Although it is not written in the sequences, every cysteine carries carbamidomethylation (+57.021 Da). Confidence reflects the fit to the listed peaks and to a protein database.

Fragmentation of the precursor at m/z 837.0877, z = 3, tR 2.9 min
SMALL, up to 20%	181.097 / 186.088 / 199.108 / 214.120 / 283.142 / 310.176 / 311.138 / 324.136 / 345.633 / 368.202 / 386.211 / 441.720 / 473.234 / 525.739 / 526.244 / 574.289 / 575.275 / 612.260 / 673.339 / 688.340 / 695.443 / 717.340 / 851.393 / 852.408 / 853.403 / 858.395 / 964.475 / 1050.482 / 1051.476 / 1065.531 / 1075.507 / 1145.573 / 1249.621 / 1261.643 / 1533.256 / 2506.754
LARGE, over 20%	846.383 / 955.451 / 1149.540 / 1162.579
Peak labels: 310.176 [y2 +YK], 473.234 [y3 +Y], 574.289 [y4 +T], 851.393 [y6 +YN], 964.475 [y7 +I], 1065.531 [y8 +T], 1162.579 [y9 +P], 1261.643 [y10 +V], 717.340 [b6], 846.383 [b7 +E], 1050.482 [b9 +FG], 525.739 [b9^2], 1149.540 [b10 +V], 575.275 [b10^2], 181.097 [internal PT-H2O], 199.108 [internal PT], 526.244 [b9^2 isotope], 1051.476 [b9 isotope]
Assignment: HNQHTVEFGVVVPTIYNTYYK
P(correct): 0.99
PTMs: none | Formula: C117H169N29O33 | Theoretical neutral mass: 2508.2438 Da | Error: -1.0 ppm | Intensity explained: 67% | Backbone bonds with an ion: 12 of 20 | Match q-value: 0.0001 | Neutral mass: 2508.241 Da | Order not fixed by the main ion series: H1-V6, F8-G9, Y16-N17, Y20-K21

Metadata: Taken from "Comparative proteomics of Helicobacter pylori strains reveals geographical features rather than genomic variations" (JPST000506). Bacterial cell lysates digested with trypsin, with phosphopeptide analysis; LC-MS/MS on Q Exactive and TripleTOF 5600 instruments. Sample conditions: organism: Helicobacter pylori. The digesting enzyme was trypsin.